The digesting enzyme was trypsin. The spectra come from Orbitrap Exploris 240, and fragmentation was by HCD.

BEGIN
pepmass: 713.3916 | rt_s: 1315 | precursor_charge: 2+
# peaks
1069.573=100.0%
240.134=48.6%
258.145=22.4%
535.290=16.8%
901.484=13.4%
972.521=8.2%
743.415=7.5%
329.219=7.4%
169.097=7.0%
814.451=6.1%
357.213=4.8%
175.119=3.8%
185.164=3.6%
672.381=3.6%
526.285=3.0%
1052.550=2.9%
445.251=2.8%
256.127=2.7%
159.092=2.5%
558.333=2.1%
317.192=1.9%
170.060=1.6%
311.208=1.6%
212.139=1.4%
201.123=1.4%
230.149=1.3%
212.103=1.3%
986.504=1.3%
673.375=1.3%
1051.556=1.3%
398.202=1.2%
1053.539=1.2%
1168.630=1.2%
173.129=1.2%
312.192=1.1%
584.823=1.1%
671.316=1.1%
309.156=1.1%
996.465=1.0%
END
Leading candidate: GSLVPASAANLQAAR
How sure: 0.99
Mods: none; Chemical formula: C60H104N20O20; Bonds covered: 11 of 14; Neutral mass: 1424.769 Da; Order taken from the database: G1-L3
Peaks accounted for: internal-PA = 169.097; internal-SL-CO = 173.129; y1 = 175.119; internal-SL = 201.123; a3 = 230.149; b3-H2O = 240.134; internal-PAS = 256.127; b3 = 258.145; y3 = 317.192; a4 = 329.219; b4 = 357.213; internal-PASAA = 398.202; y4 = 445.251; y11-H2O++ = 526.285; y11++ = 535.290; y5 = 558.333; y12++ = 584.823; y6 = 672.381; y7 = 743.415; y8 = 814.451; y9 = 901.484; y10 = 972.521; y11-H2O = 1051.556; y11-NH3 = 1052.550; y11 = 1069.573